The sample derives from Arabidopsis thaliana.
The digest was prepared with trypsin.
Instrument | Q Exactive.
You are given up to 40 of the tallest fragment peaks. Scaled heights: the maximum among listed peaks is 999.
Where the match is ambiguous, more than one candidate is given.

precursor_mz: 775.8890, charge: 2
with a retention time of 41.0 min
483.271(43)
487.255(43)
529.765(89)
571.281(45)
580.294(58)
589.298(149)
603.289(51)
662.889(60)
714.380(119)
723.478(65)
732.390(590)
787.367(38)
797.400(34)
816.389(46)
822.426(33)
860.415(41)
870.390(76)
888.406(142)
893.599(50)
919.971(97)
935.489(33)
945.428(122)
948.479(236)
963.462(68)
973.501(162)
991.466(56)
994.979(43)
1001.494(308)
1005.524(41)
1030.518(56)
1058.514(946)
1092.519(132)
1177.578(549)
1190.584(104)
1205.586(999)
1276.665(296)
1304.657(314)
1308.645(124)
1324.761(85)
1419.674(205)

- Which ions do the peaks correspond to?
    529.77 b10 2+
  571.28 b5
  603.29 b11 2+
  787.37 b7
  860.42 a8
  870.39 b8-H2O
  888.41 b8
  973.50 a9
  1001.49 b9
  1030.52 a10
  1058.51 b10
  1205.59 b11
  1276.67 a12
  1304.66 b12
  1308.65 y12
  1419.67 b13

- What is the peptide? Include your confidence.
    LEGDRESTLGFVDL: 0.99